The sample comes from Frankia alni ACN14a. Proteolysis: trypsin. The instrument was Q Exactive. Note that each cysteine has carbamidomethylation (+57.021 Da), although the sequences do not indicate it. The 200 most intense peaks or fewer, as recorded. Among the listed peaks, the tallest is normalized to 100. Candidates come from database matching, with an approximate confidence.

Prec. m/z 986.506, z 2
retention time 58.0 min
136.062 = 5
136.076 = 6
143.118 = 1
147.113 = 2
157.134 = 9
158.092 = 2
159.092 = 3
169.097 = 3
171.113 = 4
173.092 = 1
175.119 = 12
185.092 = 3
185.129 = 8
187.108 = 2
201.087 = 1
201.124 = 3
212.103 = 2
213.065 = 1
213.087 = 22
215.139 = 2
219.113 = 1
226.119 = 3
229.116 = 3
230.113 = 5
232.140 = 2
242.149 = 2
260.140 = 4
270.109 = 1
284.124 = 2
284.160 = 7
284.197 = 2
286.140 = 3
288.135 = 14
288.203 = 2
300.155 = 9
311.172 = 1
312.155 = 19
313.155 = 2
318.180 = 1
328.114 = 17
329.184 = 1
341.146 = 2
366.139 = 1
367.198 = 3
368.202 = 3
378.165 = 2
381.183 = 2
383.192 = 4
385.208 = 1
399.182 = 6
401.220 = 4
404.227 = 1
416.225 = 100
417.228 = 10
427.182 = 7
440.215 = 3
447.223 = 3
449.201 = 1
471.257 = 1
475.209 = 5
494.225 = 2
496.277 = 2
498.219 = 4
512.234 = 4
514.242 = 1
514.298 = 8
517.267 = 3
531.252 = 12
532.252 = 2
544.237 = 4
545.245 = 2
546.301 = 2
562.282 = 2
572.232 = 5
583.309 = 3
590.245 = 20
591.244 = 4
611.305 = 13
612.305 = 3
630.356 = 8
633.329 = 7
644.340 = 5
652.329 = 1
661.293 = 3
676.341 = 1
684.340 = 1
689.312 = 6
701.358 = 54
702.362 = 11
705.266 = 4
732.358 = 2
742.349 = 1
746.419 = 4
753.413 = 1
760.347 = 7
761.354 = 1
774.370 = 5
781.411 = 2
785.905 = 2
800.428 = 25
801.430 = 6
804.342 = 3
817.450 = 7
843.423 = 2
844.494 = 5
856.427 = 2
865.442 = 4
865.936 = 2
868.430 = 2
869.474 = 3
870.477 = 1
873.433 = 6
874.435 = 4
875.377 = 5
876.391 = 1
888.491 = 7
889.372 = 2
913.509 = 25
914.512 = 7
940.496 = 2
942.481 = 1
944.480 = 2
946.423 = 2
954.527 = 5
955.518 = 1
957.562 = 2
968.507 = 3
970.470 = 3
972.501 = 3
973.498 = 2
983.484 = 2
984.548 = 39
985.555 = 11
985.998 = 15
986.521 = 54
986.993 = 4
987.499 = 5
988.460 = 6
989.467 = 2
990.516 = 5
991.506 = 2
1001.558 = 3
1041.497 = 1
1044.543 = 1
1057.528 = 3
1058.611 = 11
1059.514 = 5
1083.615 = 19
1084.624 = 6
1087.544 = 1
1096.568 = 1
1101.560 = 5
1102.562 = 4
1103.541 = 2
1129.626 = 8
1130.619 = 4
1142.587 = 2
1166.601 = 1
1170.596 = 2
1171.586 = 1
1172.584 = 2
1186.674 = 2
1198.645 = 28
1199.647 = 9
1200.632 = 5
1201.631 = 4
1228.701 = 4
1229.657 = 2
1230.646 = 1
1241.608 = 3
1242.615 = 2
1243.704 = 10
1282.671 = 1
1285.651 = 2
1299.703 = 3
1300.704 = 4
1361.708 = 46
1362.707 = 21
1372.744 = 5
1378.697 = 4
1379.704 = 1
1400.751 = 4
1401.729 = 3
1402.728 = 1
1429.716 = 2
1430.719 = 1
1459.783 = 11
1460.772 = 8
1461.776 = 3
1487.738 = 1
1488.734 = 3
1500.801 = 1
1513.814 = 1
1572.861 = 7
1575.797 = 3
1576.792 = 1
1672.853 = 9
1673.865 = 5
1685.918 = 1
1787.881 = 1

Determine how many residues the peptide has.
19 residues in total.

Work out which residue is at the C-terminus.
Arginine [R].

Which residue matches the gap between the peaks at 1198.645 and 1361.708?
Delta = 163.063; match: tyrosine (Y) (residue mass 163.063).

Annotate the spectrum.
175.119 = y(1)+ +R, 232.140 = y(2)+ +G, 416.225 = y(4)+ +PS, 531.252 = y(5)+ +D, 644.340 = y(6)+ +I, 701.358 = y(7)+ +G, 800.428 = y(8)+ +V, 913.509 = y(9)+ +L, 984.548 = y(10)+ +A, 1083.615 = y(11)+ +V, 1198.645 = y(12)+ +D, 1361.708 = y(13)+ +Y, 1575.797 = y(15)+ +DV, 1672.853 = y(16)+ +P, 1787.881 = y(17)+ +D, 185.129 = b(2)+ +AL, 300.155 = b(3)+ +D, 512.234 = b(5)+ +PD, 611.305 = b(6)+ +V, 774.370 = b(7)+ +Y, 988.460 = b(9)+ +DV, 1172.584 = b(11)+ +AL, 158.092 = y(1)-NH3+, 942.481 = y(18)-NH3++, 494.225 = b(5)-H2O+, 1041.497 = b(10)-H2O+, 157.134 = a(2)+, 583.309 = a(6)+, 143.118 = int. VA-CO, 171.113 = int. VA, 185.092 = int. PS, 201.124 = int. LD-CO, 213.087 = int. DP, 229.116 = int. LD, 284.197 = int. VAL, 286.140 = int. DVA, 312.155 = int. PDV, 328.114 = int. DPD, 378.165 = int. DVY, 383.192 = int. GIDP, 385.208 = int. VGID, 427.182 = int. DPDV, 449.201 = int. YDVA, 590.245 = int. PDVYD, 689.312 = int. PDVYDV, 136.076 = imm. Y, 313.155 = int. PDV M+1, 417.228 = y(4)+ M+1, 532.252 = y(5)+ M+1, 591.244 = int. PDVYD M+1, 612.305 = b(6)+ M+1, 702.362 = y(7)+ M+1, 801.430 = y(8)+ M+1, 914.512 = y(9)+ M+1, 985.555 = y(10)+ M+1, 989.467 = b(9)+ M+1, 1084.624 = y(11)+ M+1, 1199.647 = y(12)+ M+1, 1362.707 = y(13)+ M+1, 1576.792 = y(15)+ M+1, 1673.865 = y(16)+ M+1

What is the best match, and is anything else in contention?
ALDPDVYDVALVGIDPSGR - 0.99
Likely also present: TWILSEGQTITILQVDR (2+, m/z 987.04): 288.135 = b(2)+, 401.220 = b(3)+, 630.356 = y(5)+, 844.494 = y(7)+, 1186.674 = y(10)+, 1243.704 = y(11)+, 1372.744 = y(12)+, 1459.783 = y(13)+, 1572.861 = y(14)+